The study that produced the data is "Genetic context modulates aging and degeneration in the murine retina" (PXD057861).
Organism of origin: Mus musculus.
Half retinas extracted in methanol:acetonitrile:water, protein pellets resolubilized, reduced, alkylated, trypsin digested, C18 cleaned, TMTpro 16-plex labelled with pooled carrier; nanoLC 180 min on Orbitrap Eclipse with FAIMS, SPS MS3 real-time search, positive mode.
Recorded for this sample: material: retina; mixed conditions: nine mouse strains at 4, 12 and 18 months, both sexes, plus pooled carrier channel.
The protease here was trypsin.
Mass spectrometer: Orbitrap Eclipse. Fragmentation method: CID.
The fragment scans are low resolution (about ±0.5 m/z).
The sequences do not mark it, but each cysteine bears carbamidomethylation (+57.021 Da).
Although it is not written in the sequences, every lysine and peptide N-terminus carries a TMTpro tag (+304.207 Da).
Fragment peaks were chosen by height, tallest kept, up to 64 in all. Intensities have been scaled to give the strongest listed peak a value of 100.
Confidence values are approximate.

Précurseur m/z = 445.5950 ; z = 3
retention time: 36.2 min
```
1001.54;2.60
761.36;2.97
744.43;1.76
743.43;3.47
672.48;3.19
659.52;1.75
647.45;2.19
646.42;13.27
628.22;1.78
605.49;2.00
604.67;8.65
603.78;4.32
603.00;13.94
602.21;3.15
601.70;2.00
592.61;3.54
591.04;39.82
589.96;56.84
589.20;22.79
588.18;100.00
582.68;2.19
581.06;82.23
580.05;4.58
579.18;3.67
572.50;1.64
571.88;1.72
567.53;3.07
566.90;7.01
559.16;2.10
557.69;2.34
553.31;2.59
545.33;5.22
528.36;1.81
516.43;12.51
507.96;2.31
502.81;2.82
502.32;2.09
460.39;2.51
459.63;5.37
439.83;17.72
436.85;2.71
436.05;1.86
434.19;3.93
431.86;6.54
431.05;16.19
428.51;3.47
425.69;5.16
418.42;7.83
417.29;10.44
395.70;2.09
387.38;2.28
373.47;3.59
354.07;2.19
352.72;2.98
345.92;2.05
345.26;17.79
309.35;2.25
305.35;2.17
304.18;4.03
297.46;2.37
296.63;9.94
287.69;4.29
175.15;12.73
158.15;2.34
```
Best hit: IRDTQLER
Confidence in the match: 0.99
Could also be: -
Calculated mass: 1333.7639 Da; Share of listed intensity explained: 33%; Order not shown by the fragments: I1-R2
Fragment ions: {"y1-17": 158.15, "y1": 175.15, "b2^2": 287.69, "y2": 304.18, "b3^2": 345.26, "y3": 417.29, "p-18^3": 439.83, "b6^2": 516.43, "y4": 545.33, "b7^2": 581.06, "y5": 646.42, "y5 13C": 647.45, "b3-17": 672.48, "y6-18": 743.43, "y6-18 13C": 744.43, "y6": 761.36}